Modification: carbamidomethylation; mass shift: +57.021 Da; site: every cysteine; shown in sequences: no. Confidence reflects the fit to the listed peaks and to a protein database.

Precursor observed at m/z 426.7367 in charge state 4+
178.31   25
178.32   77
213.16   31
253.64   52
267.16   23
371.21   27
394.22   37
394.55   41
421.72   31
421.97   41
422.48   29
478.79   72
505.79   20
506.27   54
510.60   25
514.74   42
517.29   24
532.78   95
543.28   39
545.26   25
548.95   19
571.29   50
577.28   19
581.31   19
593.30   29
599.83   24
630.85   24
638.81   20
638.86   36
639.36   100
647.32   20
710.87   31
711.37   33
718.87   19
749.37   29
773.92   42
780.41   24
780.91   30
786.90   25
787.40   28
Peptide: KAIVHLYNATSPSFR (0.99)
Modified residues: none
Molecular formula: C78H122N22O21
Matched intensity: 38%
Bond coverage: 7 of 14
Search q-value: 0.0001
Precursor neutral mass: 1702.918 Da
Order not fixed by the main ion series: A2-V4, H5-N8, P12-F14
Identified fragments:
178.31   25 "?"
178.32   77 "?"
213.16   31 "?"
253.64   52 "y4^2"
267.16   23 "?"
371.21   27 "b10^3"
394.22   37 "?"
394.55   41 "?"
421.72   31 "?"
421.97   41 "?"
422.48   29 "?"
478.79   72 "c8^2"
505.79   20 "b9^2"
506.27   54 "y4"
510.60   25 "?"
514.74   42 "?"
517.29   24 "?"
532.78   95 "?"
543.28   39 "?"
545.26   25 "?"
548.95   19 "?"
571.29   50 "?"
577.28   19 "z5"
581.31   19 "?"
593.30   29 "y5"
599.83   24 "b11^2"
630.85   24 "?"
638.81   20 "z11^2"
638.86   36 "?"
639.36   100 "b12-18^2"
647.32   20 "?"
710.87   31 "?"
711.37   33 "?"
718.87   19 "?"
749.37   29 "z7"
773.92   42 "c14^2"
780.41   24 "z14^2"
780.91   30 "z14^2 13C"
786.90   25 "?"
787.40   28 "?"

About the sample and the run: Conditions of this sample: organism: Homo sapiens; method: Orbitrap Fusion Lumos, trypsin digest, EThcD. The digest was prepared with trypsin. Peptides were fragmented with EThcD.